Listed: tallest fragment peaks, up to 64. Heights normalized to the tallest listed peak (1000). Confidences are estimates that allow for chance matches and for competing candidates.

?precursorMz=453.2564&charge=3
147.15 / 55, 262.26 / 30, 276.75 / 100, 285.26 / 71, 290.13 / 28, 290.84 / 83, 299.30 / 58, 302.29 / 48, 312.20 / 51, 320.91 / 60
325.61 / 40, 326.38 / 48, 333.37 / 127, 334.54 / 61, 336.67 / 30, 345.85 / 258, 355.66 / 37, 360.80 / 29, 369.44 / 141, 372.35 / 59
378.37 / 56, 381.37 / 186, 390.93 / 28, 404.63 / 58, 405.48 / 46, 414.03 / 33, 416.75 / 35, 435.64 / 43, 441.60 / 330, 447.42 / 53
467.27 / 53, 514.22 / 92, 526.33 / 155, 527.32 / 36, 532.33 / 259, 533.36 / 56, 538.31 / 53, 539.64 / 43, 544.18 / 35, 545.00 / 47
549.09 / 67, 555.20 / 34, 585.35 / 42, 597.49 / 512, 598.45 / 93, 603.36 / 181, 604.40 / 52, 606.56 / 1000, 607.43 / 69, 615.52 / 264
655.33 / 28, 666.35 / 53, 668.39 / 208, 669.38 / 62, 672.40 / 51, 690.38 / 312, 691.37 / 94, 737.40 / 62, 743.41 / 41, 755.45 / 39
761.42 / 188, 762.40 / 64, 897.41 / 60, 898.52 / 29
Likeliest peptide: LRGQAAASAAKADK
How sure: 99%
Also possible: none in contention
Calculated monoisotopic mass: 1356.7474 Da; Precursor mass error: +0.0 ppm; Intensity explained: 67%; Bonds covered: 10 of 13; Protein's organism: Pisum sativum; Measured neutral mass: 1356.747 Da; Residues whose order the peaks leave open: L1-R2, G3-A5
Peak assignments: 147.15 -> y1 | 262.26 -> y2 | 333.37 -> y3 | 532.33 -> y5 | 603.36 -> y6 | 690.38 -> y7 | 345.85 -> y7(2+) | 761.42 -> y8 | 381.37 -> y8(2+) | 416.75 -> y9(2+) | 545.00 -> y12(2+) | 526.33 -> b5 | 668.39 -> b7 | 755.45 -> b8 | 378.37 -> b8(2+) | 897.41 -> b10 | 606.56 -> b13(2+) | 514.22 -> y5-H2O | 585.35 -> y6-H2O | 672.40 -> y7-H2O | 737.40 -> b8-H2O | 369.44 -> b8-H2O(2+) | 597.49 -> b6 or b13-H2O(2+) | 527.32 -> b5 iso1 | 533.36 -> y5 iso1 | 604.40 -> y6 iso1 | 669.38 -> b7 iso1 | 691.37 -> y7 iso1 | 762.40 -> y8 iso1 | 898.52 -> b10 iso1

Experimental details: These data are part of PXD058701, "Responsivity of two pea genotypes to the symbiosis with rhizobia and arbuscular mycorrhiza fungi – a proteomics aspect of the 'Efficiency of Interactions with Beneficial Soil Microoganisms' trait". The sample comes from Lathyrus oleraceus. Sample conditions: strain: k-3358 (low responsive); material: root; treatment: non-inoculated control; time: 4 weeks growth; medium: non-sterile soil. Digestion of the proteins employed trypsin. Mass spectrometer: LTQ Orbitrap. Fragmentation method: CID. Expect fragment mass errors of up to 0.5 m/z.